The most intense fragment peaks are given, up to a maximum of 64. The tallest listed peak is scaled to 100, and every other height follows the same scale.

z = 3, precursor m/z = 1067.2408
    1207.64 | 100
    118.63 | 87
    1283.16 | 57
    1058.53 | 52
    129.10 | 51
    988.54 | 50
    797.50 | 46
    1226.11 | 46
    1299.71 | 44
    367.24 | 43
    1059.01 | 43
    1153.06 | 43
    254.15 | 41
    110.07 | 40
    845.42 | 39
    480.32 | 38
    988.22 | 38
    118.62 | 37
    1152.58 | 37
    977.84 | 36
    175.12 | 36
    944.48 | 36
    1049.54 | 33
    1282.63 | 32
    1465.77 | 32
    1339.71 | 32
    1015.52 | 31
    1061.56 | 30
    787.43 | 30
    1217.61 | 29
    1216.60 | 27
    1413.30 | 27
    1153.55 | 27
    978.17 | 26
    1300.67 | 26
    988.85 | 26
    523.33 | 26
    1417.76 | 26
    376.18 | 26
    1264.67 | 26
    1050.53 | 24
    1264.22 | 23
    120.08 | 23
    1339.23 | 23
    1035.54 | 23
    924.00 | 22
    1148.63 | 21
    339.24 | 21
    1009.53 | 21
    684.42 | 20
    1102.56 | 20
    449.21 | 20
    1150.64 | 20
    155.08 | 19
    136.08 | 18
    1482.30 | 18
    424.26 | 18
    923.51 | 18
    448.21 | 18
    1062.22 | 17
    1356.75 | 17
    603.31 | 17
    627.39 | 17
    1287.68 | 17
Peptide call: LGVPGVILFGIPTEKDEFANSAVNENGGVQK
Match probability: 90%
Next best: none close
Molecular formula: C143H227N37O46
Precursor mass error: +13.9 ppm
Intensity explained: 37%
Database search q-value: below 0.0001
Source protein: Delta-aminolevulinic acid dehydratase (hemB, Q6LXT9)
Organism: Methanococcus maripaludis
Stretches of unproven order: L1-V3, G10-A19, N24-E25, N26-K31
Fragment ions: {"y8": 845.42, "y9": 944.48, "y10": 1015.52, "y11": 1102.56, "y12": 1216.60, "y22^2": 1152.58, "y23^2": 1226.11, "y24^2": 1282.63, "y28^2": 1465.77, "b4": 367.24, "b5": 424.26, "b6": 523.33, "b20^2": 1049.54, "b25^2": 1299.71, "y1-18": 129.10, "y20-17^2": 1059.01, "y23-17^2": 1217.61, "a4": 339.24, "precursor-17^3": 1061.56, "internal-GVP": 254.15, "internal-PGVIL": 480.32, "internal-PGVILF": 627.39, "immonium F": 120.08}

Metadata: The study's record names Nitratidesulfovibrio vulgaris str. Hildenborough and Methanococcus maripaludis S2. Experimental condition: material: whole cells; medium: CCMA medium, anaerobic, 37 °C; time: stationary phase. Protease used: trypsin. MS instrument: Orbitrap Exploris 480 | fragmentation: HCD.